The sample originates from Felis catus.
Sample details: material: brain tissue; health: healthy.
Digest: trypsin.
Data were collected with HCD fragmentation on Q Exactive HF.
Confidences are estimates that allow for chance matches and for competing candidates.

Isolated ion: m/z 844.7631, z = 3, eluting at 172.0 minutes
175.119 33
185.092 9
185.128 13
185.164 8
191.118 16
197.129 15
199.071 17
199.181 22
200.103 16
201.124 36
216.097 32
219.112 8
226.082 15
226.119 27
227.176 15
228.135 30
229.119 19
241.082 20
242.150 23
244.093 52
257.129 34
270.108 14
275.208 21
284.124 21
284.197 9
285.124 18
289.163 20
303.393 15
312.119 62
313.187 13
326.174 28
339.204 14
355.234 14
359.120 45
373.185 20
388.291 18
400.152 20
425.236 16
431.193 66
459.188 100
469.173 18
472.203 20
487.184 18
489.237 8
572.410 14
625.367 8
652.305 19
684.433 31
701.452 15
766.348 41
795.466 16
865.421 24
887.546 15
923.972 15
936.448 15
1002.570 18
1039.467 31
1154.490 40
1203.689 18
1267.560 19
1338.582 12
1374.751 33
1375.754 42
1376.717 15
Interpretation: IGIAAQALGISQAALDCAVNYAENR
Confidence: 99%
Lower-ranked matches: none
PTMs: none
Molecular formula: C108H178N32O36S
Precursor mass error: -5.0 ppm
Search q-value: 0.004
Observed mass: 2531.267 Da
Annotated peaks:
m/z 175.119: y1+
m/z 289.163: y2+
m/z 489.237: y4+
m/z 652.305: y5+
m/z 766.348: y6+
m/z 865.421: y7+
m/z 936.448: y8+
m/z 1039.467: y9+
m/z 1154.490: y10+
m/z 284.197: b3+
m/z 355.234: b4+
m/z 625.367: b7+
m/z 795.466: b9+